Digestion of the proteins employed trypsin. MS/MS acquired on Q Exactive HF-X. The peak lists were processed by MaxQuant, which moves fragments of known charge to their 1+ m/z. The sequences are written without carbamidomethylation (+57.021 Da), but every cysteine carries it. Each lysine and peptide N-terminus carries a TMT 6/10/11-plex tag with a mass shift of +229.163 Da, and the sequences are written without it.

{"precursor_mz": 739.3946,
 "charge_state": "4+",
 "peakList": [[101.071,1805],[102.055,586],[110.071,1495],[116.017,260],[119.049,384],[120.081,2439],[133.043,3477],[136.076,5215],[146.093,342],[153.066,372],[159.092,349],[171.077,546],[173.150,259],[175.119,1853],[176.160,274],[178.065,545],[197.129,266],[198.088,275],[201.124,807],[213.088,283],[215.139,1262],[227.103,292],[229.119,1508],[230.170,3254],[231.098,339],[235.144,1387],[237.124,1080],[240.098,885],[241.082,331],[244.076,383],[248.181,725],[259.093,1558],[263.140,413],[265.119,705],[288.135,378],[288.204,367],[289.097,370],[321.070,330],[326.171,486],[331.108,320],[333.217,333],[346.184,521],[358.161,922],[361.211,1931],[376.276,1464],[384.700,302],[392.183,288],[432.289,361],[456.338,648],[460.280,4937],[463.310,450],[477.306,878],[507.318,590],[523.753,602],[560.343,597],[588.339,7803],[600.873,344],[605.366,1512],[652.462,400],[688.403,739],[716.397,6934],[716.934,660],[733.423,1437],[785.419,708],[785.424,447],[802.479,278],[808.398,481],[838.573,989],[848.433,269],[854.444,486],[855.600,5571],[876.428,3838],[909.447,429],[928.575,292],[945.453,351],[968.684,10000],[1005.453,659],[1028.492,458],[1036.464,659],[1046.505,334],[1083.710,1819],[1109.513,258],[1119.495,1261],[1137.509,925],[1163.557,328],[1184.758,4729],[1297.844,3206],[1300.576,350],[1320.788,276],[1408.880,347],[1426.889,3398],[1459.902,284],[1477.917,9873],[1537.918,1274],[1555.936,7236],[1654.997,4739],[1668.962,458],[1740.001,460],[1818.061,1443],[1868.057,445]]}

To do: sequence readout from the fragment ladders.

In neutral form, the 4+ precursor at m/z 739.3946 has a mass of 2953.549 Da.

With water plus a proton (19.018) as the starting point, the y ladder from the C-terminus reads:
y1 175.119: +156.101 = R
y2 288.204: +113.085 = L/I
y? 855.600: +567.396 = an unassigned stretch
y? 968.684: +113.084 = L/I
y? 1083.710: +115.026 = D
y? 1184.758: +101.048 = T
y? 1297.844: +113.086 = L/I
y? 1426.889: +129.045 = E
y? 1555.936: +129.047 = E
y? 1654.997: +99.061 = V
y? 1818.061: +163.064 = Y
From: last y ion; to: whole peptide (MH+); difference: 1136.50 = an unassigned stretch

b ladder (N-terminus first), start = proton (1.007):
b1 361.211: +360.204 = M with the terminal +229.16
b2 460.280: +99.069 = V
b3 588.339: +128.059 = Q
b4 716.397: +128.058 = Q
b5 876.428: +160.031 = C(+57.02)
b6 1036.464: +160.036 = C(+57.02)
b7 1137.509: +101.045 = T
b8 1300.576: +163.067 = Y

Reading, N- to C-terminus: MVQQCCTYVEELTDL[567.396 Da]LR (unresolved stretches are given as masses). L = Leu or Ile.

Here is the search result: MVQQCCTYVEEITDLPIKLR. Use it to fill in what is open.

The gap of 567.396 is PIK(+229.16), calculated 567.395.
Peptide mass: 2953.548 Da (calculated).

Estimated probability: 0.99
Annotation:
968.684 y6+
588.339 b3+
1555.936 y11+
716.397 b4+
855.600 y5+
136.076 imm. Y
460.280 b2+
1654.997 y12+
1184.758 y8+
876.428 b5+
133.043 imm. C(cam)
1426.889 y10+
230.170 whole tag
1297.844 y9+
361.211 b1+
175.119 y1+
1083.710 y7+
101.071 imm. Q
259.093 EE internal
229.119 VE internal
1818.061 y13+
235.144 YV-CO internal
1537.918 y11-H2O+
215.139 IT internal
1119.495 b7-H2O+
237.124 TY-CO internal
838.573 y5-NH3+
1137.509 b7+
358.161 VEE internal
201.124 VE-CO internal
688.403 a4+
265.119 TY internal
1036.464 b6+
560.343 a3+
102.055 imm. E
326.171 DLP internal
263.140 YV internal
289.097 QC internal
288.204 y2+
432.289 a2+
1300.576 b8+
1408.880 y10-H2O+
231.098 EE-CO internal
333.217 a1+
241.082 EE-H2O internal
321.070 CC internal
392.183 YVE internal
848.433 a5+
197.129 IT-H2O internal
1109.513 a7+